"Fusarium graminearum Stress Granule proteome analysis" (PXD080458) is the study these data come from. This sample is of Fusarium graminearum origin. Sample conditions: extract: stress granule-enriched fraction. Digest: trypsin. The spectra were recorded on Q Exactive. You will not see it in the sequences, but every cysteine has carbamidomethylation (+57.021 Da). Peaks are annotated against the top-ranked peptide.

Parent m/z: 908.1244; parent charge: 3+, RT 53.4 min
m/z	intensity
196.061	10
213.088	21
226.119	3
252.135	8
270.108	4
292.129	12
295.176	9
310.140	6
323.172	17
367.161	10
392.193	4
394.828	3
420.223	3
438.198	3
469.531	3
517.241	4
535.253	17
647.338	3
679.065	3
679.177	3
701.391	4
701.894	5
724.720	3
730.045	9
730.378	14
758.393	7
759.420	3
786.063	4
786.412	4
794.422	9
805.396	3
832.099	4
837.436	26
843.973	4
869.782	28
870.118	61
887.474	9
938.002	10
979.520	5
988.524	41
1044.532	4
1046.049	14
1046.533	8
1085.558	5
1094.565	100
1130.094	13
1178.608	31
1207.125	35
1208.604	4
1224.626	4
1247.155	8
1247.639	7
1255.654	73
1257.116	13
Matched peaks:
y6	758.39
y11^2+	701.39
y13^2+	794.42
y14^2+	843.97
y15^2+	887.47
y16^2+	938.00
y17^2+	988.52
y18^2+	1046.05
y19^2+	1094.57
y20^2+	1130.09
y21^2+	1178.61
y22^2+	1207.13
y23^2+	1255.65
y23^3+	837.44
y24^3+	869.78
b2	213.09
b3	310.14
b4	367.16
b6	535.25
y8-NH3	1044.53
y17-H2O^2+	979.52
y19-H2O^2+	1085.56
b3-H2O	292.13
b6-H2O	517.24
internal-GPA	226.12
internal-PPG	252.14
internal-PGPA	323.17
internal-PPGPA	420.22
y11^2+ isotope	701.89
y24^3+ isotope	870.12
Best hit: DPPGPAPDTTSVGENIIFRPSVNWR (confident)
Mods: none | Bond coverage: 14 of 24 | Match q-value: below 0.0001 | Taxon: Gibberella zeae | Neutral mass: 2721.351 Da